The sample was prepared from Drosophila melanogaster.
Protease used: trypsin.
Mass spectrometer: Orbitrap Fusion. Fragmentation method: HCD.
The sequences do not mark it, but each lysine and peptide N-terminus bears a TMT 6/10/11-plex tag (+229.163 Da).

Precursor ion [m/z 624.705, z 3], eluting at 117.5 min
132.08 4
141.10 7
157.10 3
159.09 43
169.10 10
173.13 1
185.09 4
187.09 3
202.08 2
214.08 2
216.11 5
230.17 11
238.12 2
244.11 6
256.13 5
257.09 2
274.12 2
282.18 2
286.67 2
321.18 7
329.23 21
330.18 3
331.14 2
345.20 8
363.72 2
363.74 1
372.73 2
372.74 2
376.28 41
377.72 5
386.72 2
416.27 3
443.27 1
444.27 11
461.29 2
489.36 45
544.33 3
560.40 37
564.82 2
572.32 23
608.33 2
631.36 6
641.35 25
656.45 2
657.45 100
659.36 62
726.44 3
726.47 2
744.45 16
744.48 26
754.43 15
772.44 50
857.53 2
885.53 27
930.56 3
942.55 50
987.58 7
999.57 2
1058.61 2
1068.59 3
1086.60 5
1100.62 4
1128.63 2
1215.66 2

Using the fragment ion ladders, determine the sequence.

For precursor m/z 624.705 and charge 3+: neutral mass 1871.093 Da.

y fragments, read from the C-terminus, starting with one water and one proton (19.018):
y1 376.28: +357.26 = K(+229.16)
y2 489.36: +113.08 = L/I
y3 560.40: +71.04 = A
y4 657.45: +97.05 = P
y5 744.48: +87.03 = S
y6 930.56: +186.08 = W
y7 987.58: +57.02 = G
The last y ion falls 884.52 short of MH+, which corresponds to a gap, not read here

b ladder, starting at 1.007 for a proton, read from the N-terminus:
b1 345.20: +344.19 = D with the terminal +229.16
b2 444.27: +99.07 = V
b3 572.32: +128.05 = Q
b4 659.36: +87.04 = S
b5 772.44: +113.08 = L/I
b6 885.53: +113.09 = L/I
b7 942.55: +57.02 = G
b8 1128.63: +186.08 = W
b9 1215.66: +87.03 = S

The assignment is DVQSILGWSPALK, and calculation gives its mass as 1871.092 Da. Telling L from I takes more than these masses.

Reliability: 0.99
Peak annotations:
- y1, 376.28
- y2, 489.36
- y3, 560.40
- y4, 657.45
- y4++, 329.23
- y5, 744.48
- y5++, 372.74
- y6, 930.56
- y7, 987.58
- b1, 345.20
- b2, 444.27
- b3, 572.32
- b4, 659.36
- b5, 772.44
- b6, 885.53
- b7, 942.55
- b8, 1128.63
- b9, 1215.66
- y5-H2O, 726.47
- y5-H2O++, 363.74
- b4-H2O, 641.35
- b5-H2O, 754.43
- a2, 416.27
- a3, 544.33
- a4, 631.36
- a5, 744.45
- a6, 857.53
- a8, 1100.62
- int PA-CO, 141.10
- int SP-CO, 157.10
- int PA, 169.10
- int SP, 185.09
- int GW-CO, 216.11
- int SPA-H2O, 238.12
- int GW, 244.11
- int SPA, 256.13
- int WS, 274.12
- int PAL, 282.18
- int GWS, 331.14
- immonium W, 159.09
- whole tag, 230.17